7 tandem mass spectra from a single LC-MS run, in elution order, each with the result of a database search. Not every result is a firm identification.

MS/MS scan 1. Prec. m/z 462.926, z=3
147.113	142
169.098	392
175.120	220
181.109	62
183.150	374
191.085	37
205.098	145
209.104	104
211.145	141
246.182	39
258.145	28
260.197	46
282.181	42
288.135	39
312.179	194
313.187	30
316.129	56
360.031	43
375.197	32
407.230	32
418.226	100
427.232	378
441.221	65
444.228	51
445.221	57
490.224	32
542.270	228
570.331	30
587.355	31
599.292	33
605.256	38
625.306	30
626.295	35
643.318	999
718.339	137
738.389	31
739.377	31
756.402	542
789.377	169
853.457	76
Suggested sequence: KKETSPEQQALK - 0.90
Precursor neutral mass: 1385.756 Da
Peak assignments: 147.113 is y1, 260.197 is y2, 587.355 is y5, 407.230 is y7++, 570.331 is y5-NH3
Probably co-isolated: HALDDAER/2 at m/z 463.72, with 175.120 is y1, 209.104 is b2, 375.197 is y3, 490.224 is y4, 605.256 is y5, 718.339 is y6, 789.377 is y7

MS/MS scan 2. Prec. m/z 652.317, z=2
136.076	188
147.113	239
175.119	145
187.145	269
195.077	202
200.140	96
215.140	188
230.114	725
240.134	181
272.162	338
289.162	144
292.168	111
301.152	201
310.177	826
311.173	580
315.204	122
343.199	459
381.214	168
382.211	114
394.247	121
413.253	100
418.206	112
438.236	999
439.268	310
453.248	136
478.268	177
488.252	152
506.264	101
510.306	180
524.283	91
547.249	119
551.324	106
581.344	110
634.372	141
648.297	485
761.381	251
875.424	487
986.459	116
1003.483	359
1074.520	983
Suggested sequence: TQAQNLTEENR - 0.99
From protein: Heat shock protein 75 kDa, mitochondrial (101737543, H9U397)
Residues: 613-623
Taxon: Bombyx mori
Precursor neutral mass: 1302.619 Da
Peak assignments: 175.119 is y1, 289.162 is y2, 418.206 is y3, 547.249 is y4, 648.297 is y5, 761.381 is y6, 875.424 is y7, 1003.483 is y8, 1074.520 is y9, 230.114 is b2, 301.152 is b3, 986.459 is y8-NH3

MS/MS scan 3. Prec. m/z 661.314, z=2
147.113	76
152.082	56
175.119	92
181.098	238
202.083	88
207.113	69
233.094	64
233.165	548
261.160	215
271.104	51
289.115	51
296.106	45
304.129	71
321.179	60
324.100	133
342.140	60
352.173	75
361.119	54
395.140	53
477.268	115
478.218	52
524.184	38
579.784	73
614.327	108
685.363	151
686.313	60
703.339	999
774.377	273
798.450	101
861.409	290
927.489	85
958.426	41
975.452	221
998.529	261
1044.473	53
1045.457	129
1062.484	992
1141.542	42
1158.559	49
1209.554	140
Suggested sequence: YC[Carbamidomethyl]AEIAHGVSSK - 0.99
From protein: 60S ribosomal protein L32 (RpL32, Q5UAQ6)
Residues: 94-105
Taxon: Bombyx mori
Precursor neutral mass: 1320.613 Da
Peak assignments: 147.113 is y1, 321.179 is y3, 477.268 is y5, 614.327 is y6, 685.363 is y7, 798.450 is y8, 927.489 is y9, 998.529 is y10, 1158.559 is y11, 579.784 is y11++, 324.100 is b2, 395.140 is b3, 524.184 is b4, 1141.542 is y11-NH3, 296.106 is a2, 361.119 is int(C[Carbamidomethyl]AE)

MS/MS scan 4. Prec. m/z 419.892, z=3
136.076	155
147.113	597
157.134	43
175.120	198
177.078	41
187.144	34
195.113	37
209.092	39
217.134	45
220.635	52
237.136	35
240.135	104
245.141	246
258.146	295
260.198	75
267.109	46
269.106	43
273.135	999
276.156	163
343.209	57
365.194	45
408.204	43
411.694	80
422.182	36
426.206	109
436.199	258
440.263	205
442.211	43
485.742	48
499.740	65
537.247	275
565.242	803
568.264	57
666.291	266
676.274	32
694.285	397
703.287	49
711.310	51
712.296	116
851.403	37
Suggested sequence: HELGREEFIK - 0.90
From protein: Valine--tRNA ligase (A0A8R1WFH8)
Residues: 191-200
Taxon: Bombyx mori
Precursor neutral mass: 1256.654 Da
Peak assignments: 147.113 is y1, 260.198 is y2, 267.109 is b2, 851.403 is b7, 426.206 is b7++, 499.740 is b8++

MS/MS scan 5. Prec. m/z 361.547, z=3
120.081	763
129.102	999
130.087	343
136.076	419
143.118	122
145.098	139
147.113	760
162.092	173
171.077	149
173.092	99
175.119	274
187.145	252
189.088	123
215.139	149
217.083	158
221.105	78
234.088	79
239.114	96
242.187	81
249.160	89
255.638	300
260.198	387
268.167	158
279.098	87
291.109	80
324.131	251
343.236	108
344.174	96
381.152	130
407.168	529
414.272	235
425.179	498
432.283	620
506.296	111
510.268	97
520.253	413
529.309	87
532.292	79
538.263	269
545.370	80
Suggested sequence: DAHTLIATLK - 0.99
Precursor neutral mass: 1081.619 Da
Peak assignments: 147.113 is y1, 260.198 is y2, 432.283 is y4, 545.370 is y5, 324.131 is b3, 425.179 is b4, 538.263 is b5, 129.102 is y1-H2O, 130.087 is y1-NH3, 242.187 is y2-H2O, 343.236 is y3-H2O, 414.272 is y4-H2O, 407.168 is b4-H2O, 520.253 is b5-H2O, 510.268 is a5, 145.098 is int(AT-CO), 173.092 is int(AT), 187.145 is int(TL-CO), 215.139 is int(TL), 221.105 is int(HT-H2O), 239.114 is int(HT)

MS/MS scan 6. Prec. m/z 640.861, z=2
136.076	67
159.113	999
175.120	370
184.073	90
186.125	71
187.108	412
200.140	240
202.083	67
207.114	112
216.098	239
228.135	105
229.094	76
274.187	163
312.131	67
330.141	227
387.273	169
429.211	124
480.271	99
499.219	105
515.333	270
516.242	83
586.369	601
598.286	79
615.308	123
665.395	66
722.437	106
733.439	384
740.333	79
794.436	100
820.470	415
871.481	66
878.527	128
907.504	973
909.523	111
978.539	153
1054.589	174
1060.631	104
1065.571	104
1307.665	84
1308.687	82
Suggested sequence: NIFLEALPHAR - 0.60 / DFFRISQLVR - 0.20 / anything else - 0.20
More than one peptide fits the precursor and some of the fragments.
Precursor neutral mass: 1279.707 Da
Peak assignments (best match): 175.120 is y1, 480.271 is y4, 228.135 is b2, 200.140 is a2

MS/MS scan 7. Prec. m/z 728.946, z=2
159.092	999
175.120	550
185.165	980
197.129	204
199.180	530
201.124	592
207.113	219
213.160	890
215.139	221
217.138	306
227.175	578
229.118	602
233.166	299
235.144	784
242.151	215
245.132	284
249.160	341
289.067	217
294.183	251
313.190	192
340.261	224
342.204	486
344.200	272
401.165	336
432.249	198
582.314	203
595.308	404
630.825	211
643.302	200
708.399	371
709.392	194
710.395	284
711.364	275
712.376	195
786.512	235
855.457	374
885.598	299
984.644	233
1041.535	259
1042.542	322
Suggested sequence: DLLMVVTLAQLIK - 0.90
Precursor neutral mass: 1455.877 Da
Peak assignments: 786.512 is y7, 984.644 is y9, 229.118 is b2, 342.204 is b3, 201.124 is a2

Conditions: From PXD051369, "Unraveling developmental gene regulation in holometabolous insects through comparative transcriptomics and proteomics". Origin (species): Bombyx mori. Experimental condition: material: whole animal; time: pupa, day 3 post-pupation; stage: pupa. Proteins were proteolysed with trypsin. The instrument was Orbitrap Exploris 480, and the fragmentation method was HCD.